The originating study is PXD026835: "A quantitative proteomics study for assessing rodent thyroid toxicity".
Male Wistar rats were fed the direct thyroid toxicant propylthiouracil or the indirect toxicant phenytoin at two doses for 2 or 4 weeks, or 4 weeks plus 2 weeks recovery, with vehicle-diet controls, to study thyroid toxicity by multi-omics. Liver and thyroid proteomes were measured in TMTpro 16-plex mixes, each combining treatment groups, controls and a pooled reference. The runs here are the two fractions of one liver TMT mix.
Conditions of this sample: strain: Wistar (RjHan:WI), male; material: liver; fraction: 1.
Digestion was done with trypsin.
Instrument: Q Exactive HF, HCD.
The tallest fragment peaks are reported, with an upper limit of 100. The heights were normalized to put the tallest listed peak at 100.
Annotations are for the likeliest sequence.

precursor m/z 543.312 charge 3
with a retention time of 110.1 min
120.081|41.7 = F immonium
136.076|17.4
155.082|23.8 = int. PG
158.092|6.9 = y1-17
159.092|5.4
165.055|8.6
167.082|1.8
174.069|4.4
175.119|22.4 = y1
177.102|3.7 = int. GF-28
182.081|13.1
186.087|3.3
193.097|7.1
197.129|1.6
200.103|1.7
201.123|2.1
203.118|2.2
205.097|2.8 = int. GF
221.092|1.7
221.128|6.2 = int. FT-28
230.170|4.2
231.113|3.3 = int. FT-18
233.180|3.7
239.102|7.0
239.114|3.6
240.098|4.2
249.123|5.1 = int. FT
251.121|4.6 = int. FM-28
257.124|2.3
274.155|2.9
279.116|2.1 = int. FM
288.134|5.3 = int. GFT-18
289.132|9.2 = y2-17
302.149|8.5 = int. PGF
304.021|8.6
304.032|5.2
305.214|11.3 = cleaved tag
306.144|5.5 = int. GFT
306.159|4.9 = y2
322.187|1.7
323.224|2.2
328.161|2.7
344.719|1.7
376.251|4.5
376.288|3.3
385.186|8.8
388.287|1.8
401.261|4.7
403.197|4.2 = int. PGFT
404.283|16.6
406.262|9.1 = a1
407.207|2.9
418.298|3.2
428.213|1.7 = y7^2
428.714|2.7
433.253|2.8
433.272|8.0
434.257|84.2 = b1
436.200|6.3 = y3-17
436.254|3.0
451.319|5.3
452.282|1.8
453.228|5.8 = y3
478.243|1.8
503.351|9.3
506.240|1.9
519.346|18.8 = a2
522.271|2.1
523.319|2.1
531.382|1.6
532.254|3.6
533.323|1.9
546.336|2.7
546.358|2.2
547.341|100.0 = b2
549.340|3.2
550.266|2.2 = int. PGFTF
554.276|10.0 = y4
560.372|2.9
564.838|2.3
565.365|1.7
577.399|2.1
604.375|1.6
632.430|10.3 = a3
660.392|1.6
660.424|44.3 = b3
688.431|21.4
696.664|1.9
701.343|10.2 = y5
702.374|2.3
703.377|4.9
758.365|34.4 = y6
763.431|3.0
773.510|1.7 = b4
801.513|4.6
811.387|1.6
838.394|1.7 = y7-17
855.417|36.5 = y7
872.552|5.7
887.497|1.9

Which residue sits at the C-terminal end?
Arginine [R].

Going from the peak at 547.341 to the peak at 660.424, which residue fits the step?
The gap amounts to 113.083; the matching residue is leucine or isoleucine (L/I) at residue mass 113.084.

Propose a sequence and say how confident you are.
(tmtpro)-ELILPGFTFMR (prob. 99%)

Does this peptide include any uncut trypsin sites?
None present.